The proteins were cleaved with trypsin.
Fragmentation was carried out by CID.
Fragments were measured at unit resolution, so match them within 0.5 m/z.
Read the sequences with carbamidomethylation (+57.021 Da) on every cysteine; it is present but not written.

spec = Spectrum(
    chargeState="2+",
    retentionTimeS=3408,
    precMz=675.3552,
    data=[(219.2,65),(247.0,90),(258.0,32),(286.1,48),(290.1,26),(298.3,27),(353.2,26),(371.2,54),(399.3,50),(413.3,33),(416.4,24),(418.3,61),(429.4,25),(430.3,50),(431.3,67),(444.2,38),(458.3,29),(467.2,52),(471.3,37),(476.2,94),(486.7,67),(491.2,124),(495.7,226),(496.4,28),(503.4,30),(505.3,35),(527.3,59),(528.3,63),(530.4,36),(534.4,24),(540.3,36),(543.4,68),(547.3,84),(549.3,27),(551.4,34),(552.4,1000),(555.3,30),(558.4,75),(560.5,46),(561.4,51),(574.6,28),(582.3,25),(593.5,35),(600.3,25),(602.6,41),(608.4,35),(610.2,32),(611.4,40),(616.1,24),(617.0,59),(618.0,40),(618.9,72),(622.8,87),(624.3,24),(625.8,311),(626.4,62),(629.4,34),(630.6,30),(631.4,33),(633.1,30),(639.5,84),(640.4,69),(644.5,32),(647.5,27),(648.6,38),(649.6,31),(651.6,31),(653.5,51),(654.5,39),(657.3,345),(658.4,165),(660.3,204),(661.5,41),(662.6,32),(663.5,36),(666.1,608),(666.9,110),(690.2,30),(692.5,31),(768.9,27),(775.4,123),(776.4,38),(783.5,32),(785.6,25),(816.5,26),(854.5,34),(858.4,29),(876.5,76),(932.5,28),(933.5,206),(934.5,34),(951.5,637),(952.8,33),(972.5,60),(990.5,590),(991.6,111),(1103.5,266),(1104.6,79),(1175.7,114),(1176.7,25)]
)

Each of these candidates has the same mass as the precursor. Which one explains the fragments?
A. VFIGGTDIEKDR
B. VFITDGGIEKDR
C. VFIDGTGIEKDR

A

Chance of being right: 99%
Annotated peaks:
- y10^2, 552.4
- parent-18^2, 666.1
- y9, 990.5
- y11^2, 625.8
- y10, 1103.5
- y9^2, 495.7
- y8, 933.5
- y5, 660.3
- y6, 775.4
- b11, 1175.7
- y9 13C, 991.6
- b2, 247.0
- y4, 547.3
- y10 13C, 1104.6
- y7, 876.5
- a2, 219.2
- y3, 418.3
- y9-18, 972.5
- b4-18, 399.3
- y5 13C, 661.5
- y6 13C, 776.4
- y8 13C, 934.5
- b9, 932.5
- y2, 290.1
- b11 13C, 1176.7